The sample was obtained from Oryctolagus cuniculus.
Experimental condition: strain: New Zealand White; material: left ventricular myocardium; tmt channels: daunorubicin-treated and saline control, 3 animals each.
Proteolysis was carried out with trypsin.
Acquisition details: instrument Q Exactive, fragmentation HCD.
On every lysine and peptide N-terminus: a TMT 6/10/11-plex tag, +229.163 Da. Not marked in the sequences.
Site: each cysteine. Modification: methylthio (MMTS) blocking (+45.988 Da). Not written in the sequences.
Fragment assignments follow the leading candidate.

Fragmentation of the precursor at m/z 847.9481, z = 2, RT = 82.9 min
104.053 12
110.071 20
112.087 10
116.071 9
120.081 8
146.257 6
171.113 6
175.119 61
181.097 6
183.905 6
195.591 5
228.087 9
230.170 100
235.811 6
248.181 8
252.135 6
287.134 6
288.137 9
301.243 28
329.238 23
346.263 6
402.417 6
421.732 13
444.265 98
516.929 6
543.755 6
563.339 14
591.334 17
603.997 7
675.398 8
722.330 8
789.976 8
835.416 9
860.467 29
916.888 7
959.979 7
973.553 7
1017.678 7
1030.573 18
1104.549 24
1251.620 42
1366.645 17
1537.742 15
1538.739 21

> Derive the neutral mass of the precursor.
1693.882 Da; that is (m/z − 1.00728) times 2.

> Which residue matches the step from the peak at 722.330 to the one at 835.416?
The gap equals 113.086 and corresponds to leucine or isoleucine (L/I), which has a residue mass of 113.084.

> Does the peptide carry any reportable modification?
Negative.

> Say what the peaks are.
175.12  y1
722.33  y6
835.42  y7
1104.55  y10
1251.62  y11
1366.65  y12
329.24  b1
444.27  b2
591.33  b3
860.47  b6
973.55  b7
1030.57  b8
287.13  y2-NH3
301.24  a1
563.34  a3
171.11  internal IG
288.14  internal GMV
104.05  imm(M)
112.09  imm(R-NH3)
120.08  imm(F)
230.17  tag ion

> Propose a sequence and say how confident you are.
* VDFPTAIGMVMER, 99%

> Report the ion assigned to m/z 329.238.
For m/z 329.238, the assignment is b1: the first residue (V), charge 1+.

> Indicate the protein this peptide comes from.
Actin-like protein 6A (ACTL6A, G1TEN1), residues 35 to 47.

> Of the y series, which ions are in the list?
y1, y6, y7, y10, y11 and y12.